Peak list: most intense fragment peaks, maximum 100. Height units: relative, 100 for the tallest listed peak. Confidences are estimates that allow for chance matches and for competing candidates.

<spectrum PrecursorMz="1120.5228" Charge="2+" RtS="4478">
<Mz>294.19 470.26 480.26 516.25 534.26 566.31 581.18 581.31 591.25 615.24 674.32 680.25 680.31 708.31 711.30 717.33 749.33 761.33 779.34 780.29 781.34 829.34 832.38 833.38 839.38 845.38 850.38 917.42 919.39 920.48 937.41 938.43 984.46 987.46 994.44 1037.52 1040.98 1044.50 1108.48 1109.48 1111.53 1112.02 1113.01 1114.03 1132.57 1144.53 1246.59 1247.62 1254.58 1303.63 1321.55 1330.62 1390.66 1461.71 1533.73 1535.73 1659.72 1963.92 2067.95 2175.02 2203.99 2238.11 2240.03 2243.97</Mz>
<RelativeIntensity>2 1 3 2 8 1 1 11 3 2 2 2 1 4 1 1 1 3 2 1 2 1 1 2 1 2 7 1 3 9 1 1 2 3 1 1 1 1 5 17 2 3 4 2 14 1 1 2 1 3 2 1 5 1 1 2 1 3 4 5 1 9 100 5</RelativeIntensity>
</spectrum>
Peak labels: 470.26 b5-64; 480.26 y3; 516.25 b5-18; 534.26 b5; 581.31 y4; 680.31 a6; 708.31 b6; 761.33 b7-18; 779.34 b7; 832.38 b8-18; 845.38 y15-17^2+; 850.38 b8; 919.39 b9-18; 920.48 y7; 937.41 b9; 994.44 b10; 1108.48 b11; 1111.53 precursor-18^2+; 1112.02 precursor-17^2+; 1132.57 y9; 1246.59 y10; 1303.63 y11; 1390.66 y12; 1461.71 y13; 1659.72 b16; 2067.95 y18; 2240.03 precursor
Sequence: TATM(+15.99)LC(+71.04)AASGNPDPEITWFK
Match confidence: 99%
PTMs: oxidation on M4 and propionamide on C6 | Error: +0.9 ppm | Matched intensity: 68% | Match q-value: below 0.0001

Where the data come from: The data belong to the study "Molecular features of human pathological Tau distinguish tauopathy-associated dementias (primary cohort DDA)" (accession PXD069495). The specimen is from Homo sapiens. Sample details: material: cerebral cortex; clinical group: chronic traumatic encephalopathy; extract: sarkosyl-insoluble fraction. Digest: trypsin. The data come from timsTOF Pro.